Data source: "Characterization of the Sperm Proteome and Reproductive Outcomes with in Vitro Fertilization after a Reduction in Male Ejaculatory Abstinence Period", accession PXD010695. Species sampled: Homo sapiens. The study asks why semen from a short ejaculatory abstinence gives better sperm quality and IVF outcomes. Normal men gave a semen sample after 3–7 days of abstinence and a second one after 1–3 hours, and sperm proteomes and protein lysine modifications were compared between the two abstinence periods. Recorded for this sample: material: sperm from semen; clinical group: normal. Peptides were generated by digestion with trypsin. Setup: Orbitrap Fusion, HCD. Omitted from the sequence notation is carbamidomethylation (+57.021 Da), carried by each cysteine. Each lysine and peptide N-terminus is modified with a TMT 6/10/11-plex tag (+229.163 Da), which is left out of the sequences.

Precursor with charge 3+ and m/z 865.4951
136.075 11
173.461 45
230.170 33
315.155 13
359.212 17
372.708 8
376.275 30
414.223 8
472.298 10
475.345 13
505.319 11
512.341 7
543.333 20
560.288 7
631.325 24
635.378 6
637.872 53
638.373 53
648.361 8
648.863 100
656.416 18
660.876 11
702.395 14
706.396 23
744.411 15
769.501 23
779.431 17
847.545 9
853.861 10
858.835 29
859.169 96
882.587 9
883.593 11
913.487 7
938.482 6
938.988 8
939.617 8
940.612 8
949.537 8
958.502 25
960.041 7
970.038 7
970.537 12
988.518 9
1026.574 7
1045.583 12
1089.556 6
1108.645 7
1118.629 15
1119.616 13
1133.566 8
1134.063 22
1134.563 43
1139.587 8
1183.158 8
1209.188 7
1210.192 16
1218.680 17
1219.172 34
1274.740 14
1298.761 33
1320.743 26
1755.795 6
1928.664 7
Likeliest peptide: ELAILLGMLDPAEKDEK with a sodium ion in place of a proton (+21.982 Da); the site is not settled (0.90)
Organism: Homo sapiens | Neutral mass: 2593.463 Da
Assigned peaks: tag ion 230.170, b1 359.212, y1 376.275, b2 472.298, y2 505.319, b3 543.333, y7++ 637.872, y7++ isotope 638.373, b4 656.416, b5 769.501, b6 882.587, y12++ 913.487, b7 939.617, b7 isotope 940.612, y13++ 970.038, y13++ isotope 970.537, y14++ 1026.574, b15++ 1045.583, y16++ 1118.629, y7 1274.740, b10 1320.743